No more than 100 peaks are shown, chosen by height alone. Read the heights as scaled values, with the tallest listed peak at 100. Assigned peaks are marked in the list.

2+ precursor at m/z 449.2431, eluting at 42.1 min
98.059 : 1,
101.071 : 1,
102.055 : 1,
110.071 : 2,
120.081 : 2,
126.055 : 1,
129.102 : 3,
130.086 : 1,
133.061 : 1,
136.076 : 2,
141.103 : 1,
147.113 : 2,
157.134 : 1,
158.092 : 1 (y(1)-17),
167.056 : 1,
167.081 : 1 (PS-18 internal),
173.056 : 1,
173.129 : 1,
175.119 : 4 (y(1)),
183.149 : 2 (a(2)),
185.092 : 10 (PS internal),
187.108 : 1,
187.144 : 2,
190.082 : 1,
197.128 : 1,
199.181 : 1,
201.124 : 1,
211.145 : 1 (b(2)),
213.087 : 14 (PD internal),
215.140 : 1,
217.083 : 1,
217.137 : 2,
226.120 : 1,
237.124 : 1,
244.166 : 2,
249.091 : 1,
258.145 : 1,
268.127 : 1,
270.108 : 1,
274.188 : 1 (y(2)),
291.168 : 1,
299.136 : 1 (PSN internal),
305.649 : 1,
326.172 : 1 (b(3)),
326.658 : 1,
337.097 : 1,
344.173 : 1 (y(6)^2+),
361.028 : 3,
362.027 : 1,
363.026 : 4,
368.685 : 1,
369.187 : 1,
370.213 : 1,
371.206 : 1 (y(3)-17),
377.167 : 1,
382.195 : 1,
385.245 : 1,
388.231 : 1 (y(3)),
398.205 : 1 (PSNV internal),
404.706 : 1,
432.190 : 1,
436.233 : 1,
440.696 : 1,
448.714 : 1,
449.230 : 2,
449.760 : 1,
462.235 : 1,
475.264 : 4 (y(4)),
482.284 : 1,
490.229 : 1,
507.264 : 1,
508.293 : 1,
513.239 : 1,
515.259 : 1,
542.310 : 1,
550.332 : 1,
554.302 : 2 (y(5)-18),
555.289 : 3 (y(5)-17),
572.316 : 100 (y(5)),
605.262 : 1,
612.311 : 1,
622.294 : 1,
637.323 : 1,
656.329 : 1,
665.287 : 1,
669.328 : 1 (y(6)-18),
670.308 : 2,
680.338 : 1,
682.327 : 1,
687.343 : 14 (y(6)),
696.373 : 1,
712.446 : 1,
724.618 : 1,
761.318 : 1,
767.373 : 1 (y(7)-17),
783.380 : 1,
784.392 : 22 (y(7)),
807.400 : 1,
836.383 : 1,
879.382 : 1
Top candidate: IPDPSNVR [almost certain, 99%]
Formula: C38H64N12O13 | Error: +0.1 ppm | Intensity explained: 73% | Bond coverage: 7 of 7 | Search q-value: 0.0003 | Source protein: oxaloacetate tautomerase (g.17710, A0A1B6FZW4) | Residues: 147-154

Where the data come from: Sample conditions: organism: Cuerna striata; material: spermatostyles (pooled from several males); extract: SDS-PAGE gel slice, in-gel tryptic digest; fraction: gel slice 2. Proteins were digested with trypsin. Instrument of acquisition: Orbitrap Fusion Lumos.